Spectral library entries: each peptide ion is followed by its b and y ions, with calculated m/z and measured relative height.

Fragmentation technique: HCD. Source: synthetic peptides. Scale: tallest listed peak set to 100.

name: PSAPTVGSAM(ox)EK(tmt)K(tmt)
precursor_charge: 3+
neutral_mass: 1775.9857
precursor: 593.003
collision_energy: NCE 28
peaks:
185.092 (10) (b2+)
256.129 (24) (b3+)
353.182 (2) (b4+)
367.270 (2) (y2++)
376.276 (6) (y1+)
454.230 (1) (b5+)
505.309 (4) (y4++)
540.828 (4) (y5++)
553.298 (5) (b6+)
584.344 (12) (y6++)
612.855 (66) (y7++)
662.389 (17) (y8++)
712.913 (16) (y9++)
761.439 (100) (y10++)
796.958 (19) (y11++)
840.474 (19) (y12++)
END

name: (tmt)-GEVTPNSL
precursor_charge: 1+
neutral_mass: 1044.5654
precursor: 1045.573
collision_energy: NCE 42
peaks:
219.134 (1) (y2+)
287.192 (18) (b1+)
416.234 (100) (b2+)
430.230 (1) (y4+)
515.303 (25) (b3+)
616.350 (8) (b4+)
END

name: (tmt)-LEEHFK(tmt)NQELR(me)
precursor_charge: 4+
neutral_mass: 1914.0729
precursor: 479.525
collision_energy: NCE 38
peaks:
189.135 (20) (y1+)
302.219 (28) (y2+)
343.254 (14) (b1+)
369.703 (46) (b4++)
414.913 (11) (b6+++)
431.261 (12) (y3+)
438.921 (10) (y8+++)
443.237 (6) (b5++)
452.927 (11) (b7+++)
472.297 (48) (b2+)
481.935 (2) (y9+++)
495.614 (7) (b8+++)
515.814 (55) (y6++)
538.628 (8) (b9+++)
559.320 (10) (y4+)
589.348 (77) (y7++)
601.339 (100) (b3+)
621.866 (3) (b6++)
657.878 (8) (y8++)
673.363 (22) (y5+)
678.887 (3) (b7++)
722.399 (2) (y9++)
738.398 (18) (b4+)
786.920 (4) (y10++)
END

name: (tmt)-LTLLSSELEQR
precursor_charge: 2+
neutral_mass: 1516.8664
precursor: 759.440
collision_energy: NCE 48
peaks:
175.119 (100) (y1+)
303.178 (97) (y2+)
343.254 (94) (b1+)
432.220 (7) (y3+)
444.302 (99) (b2+)
545.304 (24) (y4+)
557.386 (84) (b3+)
670.470 (39) (b4+)
674.347 (4) (y5+)
757.502 (23) (b5+)
761.379 (8) (y6+)
844.534 (13) (b6+)
848.411 (11) (y7+)
961.495 (7) (y8+)
973.577 (14) (b7+)
1074.579 (4) (y9+)
1175.627 (9) (y10+)
END

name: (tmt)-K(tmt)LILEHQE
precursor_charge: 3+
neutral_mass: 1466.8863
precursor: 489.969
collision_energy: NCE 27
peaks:
148.060 (15) (y1+)
276.119 (16) (y2+)
294.218 (5) (b1++)
350.760 (3) (b2++)
407.302 (6) (b3++)
413.178 (5) (y3+)
463.844 (10) (b4++)
528.365 (79) (b5++)
596.895 (100) (b6++)
1055.723 (9) (b5+)
END